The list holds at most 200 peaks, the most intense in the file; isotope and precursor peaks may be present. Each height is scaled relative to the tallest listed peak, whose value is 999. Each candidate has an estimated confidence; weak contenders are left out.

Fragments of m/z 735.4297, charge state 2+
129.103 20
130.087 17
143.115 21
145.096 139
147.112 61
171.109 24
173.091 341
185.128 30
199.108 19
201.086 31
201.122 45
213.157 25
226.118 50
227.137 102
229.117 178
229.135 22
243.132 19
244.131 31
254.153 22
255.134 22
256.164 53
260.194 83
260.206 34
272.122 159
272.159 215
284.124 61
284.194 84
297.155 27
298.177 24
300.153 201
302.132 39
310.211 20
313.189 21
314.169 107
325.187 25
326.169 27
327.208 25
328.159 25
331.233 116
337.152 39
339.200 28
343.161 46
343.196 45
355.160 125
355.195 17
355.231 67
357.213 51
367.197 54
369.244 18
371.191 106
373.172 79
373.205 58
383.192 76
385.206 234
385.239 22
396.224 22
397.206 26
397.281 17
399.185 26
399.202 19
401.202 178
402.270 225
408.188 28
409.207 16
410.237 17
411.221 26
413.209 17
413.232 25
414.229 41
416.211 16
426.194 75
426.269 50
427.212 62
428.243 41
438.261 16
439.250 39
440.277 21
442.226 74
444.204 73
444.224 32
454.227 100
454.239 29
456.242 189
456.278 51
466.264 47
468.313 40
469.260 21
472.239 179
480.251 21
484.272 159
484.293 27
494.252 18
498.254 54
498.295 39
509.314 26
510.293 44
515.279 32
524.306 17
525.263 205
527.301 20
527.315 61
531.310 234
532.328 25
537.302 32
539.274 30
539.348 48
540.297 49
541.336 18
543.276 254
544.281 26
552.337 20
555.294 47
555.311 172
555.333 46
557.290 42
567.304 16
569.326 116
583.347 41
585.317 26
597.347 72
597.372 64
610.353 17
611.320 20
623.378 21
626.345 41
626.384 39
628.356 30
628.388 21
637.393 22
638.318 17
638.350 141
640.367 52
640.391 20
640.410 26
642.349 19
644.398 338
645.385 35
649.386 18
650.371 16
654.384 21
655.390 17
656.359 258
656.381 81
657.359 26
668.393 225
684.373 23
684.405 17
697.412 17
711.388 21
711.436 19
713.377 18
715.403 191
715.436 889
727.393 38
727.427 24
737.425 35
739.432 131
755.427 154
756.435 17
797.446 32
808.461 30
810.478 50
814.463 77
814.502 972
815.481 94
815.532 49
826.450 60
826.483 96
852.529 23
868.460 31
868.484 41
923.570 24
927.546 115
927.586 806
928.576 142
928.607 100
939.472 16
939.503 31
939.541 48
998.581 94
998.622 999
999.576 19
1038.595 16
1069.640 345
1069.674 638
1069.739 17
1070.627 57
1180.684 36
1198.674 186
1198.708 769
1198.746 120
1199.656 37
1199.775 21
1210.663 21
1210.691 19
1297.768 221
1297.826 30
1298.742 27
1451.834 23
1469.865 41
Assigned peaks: y1 +K = 147.112 | y2 +I = 260.194 | y3 +A = 331.233 | y4 +A = 402.270 | y5 +E = 531.310 | y6 +L = 644.398 | y7 +A = 715.436 | y8 +V = 814.502 | y9 +L = 927.586 | y10 +A = 998.622 | y12 +EA = 1198.708 | y13 +V = 1297.768 | y13²⁺ = 649.386 | b2 +TA = 173.091 | b3 +V = 272.159 | b4 +E = 401.202 | b5 +A = 472.239 | b6 +A = 543.276 | b7 +L = 656.359 | b8 +V = 755.427 | b10 +AL = 939.541 | b13 +EAA = 1210.663 | y1-H2O = 129.103 | y1-NH3 = 130.087 | y4-NH3 = 385.239 | y6-H2O = 626.384 | y12-H2O = 1180.684 | b3-H2O = 254.153 | b4-H2O = 383.192 | b5-H2O = 454.227 | b6-H2O = 525.263 | b7-H2O = 638.350 | b8-H2O = 737.425 | b9-H2O = 808.461 | a2 = 145.096 | a4 = 373.205 | a6 = 515.279 | a8 = 727.427 | int AL = 185.128 | int EA = 201.086 | int VE-CO = 201.122 | int VE = 229.117 | int LE = 243.132 | int AAL = 256.164 | int EAA = 272.122 | int ALV = 284.194 | int AVE = 300.153 | int ALE = 314.169 | int AALV = 355.231 | int AVEA = 371.191 | int EAAL = 385.206 | int LVAL = 397.281 | b6 M+1 = 544.281 | b7 M+1 = 657.359 | b8 M+1 = 756.435
Leading candidate: TAVEAALVALEAAIK (0.99)
Explained intensity: 57% | Bonds covered: 13 of 14 | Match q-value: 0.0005 | Organism: Pseudomonas syringae | Observed mass: 1468.845 Da

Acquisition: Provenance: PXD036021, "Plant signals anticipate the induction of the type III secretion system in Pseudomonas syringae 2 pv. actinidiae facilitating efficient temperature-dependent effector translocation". Source species: Pseudomonas syringae. Conditions of this sample: material: culture supernatant (secretome); medium: hrp-inducing minimal medium (HIM). Enzymatic digestion was performed using trypsin. Note that the instrument was TripleTOF 5600.